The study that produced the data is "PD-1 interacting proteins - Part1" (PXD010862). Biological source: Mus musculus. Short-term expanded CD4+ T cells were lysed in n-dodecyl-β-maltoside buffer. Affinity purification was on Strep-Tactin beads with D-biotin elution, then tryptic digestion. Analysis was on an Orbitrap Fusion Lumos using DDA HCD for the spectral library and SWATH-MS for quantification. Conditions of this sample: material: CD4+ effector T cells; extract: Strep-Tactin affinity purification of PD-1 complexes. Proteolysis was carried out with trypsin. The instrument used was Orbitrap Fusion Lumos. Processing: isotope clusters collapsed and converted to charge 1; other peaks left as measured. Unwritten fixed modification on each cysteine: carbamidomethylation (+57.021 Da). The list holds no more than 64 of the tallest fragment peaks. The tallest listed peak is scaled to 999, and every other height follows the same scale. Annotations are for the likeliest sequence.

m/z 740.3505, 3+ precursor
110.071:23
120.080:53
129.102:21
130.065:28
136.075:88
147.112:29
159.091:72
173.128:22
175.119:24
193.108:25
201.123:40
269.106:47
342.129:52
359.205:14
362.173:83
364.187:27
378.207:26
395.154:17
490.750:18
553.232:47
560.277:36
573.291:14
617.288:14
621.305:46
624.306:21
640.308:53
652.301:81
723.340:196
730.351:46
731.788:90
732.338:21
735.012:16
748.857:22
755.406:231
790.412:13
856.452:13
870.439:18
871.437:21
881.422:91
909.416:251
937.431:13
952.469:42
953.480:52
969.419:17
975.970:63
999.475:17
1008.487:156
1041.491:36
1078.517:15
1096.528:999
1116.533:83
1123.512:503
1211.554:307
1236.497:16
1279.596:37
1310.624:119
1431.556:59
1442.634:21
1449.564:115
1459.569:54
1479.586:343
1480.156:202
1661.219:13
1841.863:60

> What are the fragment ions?
147.112 y1, 755.406 y6, 378.207 y6 2+, 870.439 y7, 999.475 y8, 1096.528 y9, 1211.554 y10, 1310.624 y11, 748.857 y12 2+, 975.970 y16 2+, 1041.491 y17 2+, 269.106 b2, 553.232 b4, 652.301 b5, 723.340 b6, 362.173 b6 2+, 909.416 b7, 1008.487 b8, 1123.512 b9, 129.102 y1-H2O, 1078.517 y9-H2O, 624.306 a5, 881.422 a7, 342.129 DPE internal, 110.071 imm(H), 120.080 imm(F), 136.075 imm(Y), 159.091 imm(W)

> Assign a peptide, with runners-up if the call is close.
{"HMFHVAWVDPEDPYKGYK": "99%"}

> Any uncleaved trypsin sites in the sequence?
Cleavage did not occur after K15; the total is 1.